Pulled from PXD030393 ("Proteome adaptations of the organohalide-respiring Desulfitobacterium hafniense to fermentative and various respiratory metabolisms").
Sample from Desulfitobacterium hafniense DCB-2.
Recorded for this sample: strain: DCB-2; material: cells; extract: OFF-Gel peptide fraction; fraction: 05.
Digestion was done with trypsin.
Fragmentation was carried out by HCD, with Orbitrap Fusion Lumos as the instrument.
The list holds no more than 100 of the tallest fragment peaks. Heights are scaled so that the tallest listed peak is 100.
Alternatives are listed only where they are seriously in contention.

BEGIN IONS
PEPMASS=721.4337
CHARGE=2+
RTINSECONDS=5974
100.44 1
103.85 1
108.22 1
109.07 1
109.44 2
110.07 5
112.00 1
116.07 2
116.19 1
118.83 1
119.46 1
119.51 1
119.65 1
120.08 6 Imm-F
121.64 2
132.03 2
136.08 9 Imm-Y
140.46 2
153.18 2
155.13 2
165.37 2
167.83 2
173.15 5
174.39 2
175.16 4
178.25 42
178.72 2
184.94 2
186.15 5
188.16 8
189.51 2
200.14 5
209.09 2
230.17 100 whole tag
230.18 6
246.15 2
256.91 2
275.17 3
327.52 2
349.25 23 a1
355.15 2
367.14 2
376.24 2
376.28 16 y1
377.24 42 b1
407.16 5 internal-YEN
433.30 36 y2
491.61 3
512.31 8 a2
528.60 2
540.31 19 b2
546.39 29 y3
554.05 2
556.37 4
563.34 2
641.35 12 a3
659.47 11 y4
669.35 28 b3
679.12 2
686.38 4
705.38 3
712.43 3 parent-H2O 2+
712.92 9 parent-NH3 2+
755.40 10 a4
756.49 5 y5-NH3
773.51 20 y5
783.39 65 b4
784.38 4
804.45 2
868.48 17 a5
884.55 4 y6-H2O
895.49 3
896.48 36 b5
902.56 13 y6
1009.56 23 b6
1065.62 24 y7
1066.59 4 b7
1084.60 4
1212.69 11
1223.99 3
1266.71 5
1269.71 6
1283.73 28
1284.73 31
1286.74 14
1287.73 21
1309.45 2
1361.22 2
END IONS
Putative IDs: {"(tmt)-FYENILGK(tmt)": "99%"}
Mods: a TMT 6/10/11-plex tag on the N-terminus and a TMT 6/10/11-plex tag on K8; Monoisotopic mass: 1440.8382 Da; Explained intensity: 66%; Cleavages seen: 7 of 7; Source protein: Metal-dependent carboxypeptidase (Dhaf_2889, B8FXJ3); Location: 302-309; Precursor neutral mass: 1440.853 Da